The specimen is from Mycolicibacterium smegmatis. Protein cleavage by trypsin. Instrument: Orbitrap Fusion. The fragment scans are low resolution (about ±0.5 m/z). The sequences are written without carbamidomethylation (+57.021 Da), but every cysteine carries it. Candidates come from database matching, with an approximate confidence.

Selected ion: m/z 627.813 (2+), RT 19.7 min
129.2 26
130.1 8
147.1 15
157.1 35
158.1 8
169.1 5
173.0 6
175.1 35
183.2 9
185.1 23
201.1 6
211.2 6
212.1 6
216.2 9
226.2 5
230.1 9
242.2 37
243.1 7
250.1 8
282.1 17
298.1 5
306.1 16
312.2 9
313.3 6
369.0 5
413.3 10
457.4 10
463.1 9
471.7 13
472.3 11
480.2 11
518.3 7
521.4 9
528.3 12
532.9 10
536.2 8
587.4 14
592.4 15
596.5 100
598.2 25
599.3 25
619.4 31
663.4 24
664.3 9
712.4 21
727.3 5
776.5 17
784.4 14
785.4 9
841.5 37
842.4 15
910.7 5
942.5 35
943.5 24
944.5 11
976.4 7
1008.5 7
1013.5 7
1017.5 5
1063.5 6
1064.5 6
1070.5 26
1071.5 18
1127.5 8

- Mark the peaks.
  157.1 = a(2) or y(1)-H2O, 175.1 = y(1), 185.1 = b(2), 242.2 = b(3), 312.2 = y(2), 413.3 = y(3), 471.7 = y(9)^2, 528.3 = b(7), 592.4 = y(12)^2, 598.2 = y(5), 727.3 = y(6), 784.4 = y(7), 785.4 = y(7)+i, 841.5 = y(8), 842.4 = b(10), 942.5 = y(9), 943.5 = b(11), 944.5 = b(11)+i, 1013.5 = y(10), 1063.5 = b(12)-NH3, 1070.5 = y(11), 1071.5 = y(11)+i

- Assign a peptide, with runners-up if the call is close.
  ALGATGGEGQTHR
Confidence in the match: secure

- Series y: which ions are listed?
  y1, y2, y3, y5, y6, y7, y8, y9, y10, y11 and y12.

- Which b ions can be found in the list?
  b2, b3, b7, b10 and b11.